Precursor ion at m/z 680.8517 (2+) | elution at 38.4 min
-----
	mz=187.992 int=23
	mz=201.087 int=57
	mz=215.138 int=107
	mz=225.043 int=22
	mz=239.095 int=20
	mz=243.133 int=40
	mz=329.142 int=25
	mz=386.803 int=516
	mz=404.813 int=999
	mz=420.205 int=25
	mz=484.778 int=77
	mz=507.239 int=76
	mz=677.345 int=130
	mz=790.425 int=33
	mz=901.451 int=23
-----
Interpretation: ELAEQLGLSTGDK
Posterior probability: 90%
Mods: none; Elemental formula: C57H97N15O23; Theoretical neutral mass: 1359.6882 Da; Backbone bonds with an ion: 5 of 12; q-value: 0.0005; Residues the ladder does not order: E1-L2, A3-Q5, G7-L8, T10-K13
Assignments:
m/z 677.35: y(7)
m/z 215.14: a(2)
m/z 507.24: y(5)
m/z 243.13: b(2)
m/z 790.43: y(8)
m/z 420.21: y(4)
m/z 901.45: y(9)-NH3

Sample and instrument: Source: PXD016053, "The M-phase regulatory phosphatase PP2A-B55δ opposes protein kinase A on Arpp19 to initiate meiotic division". Biological source: Xenopus laevis. The peptides come from proteins digested with trypsin. The spectra were recorded on Q Exactive Plus.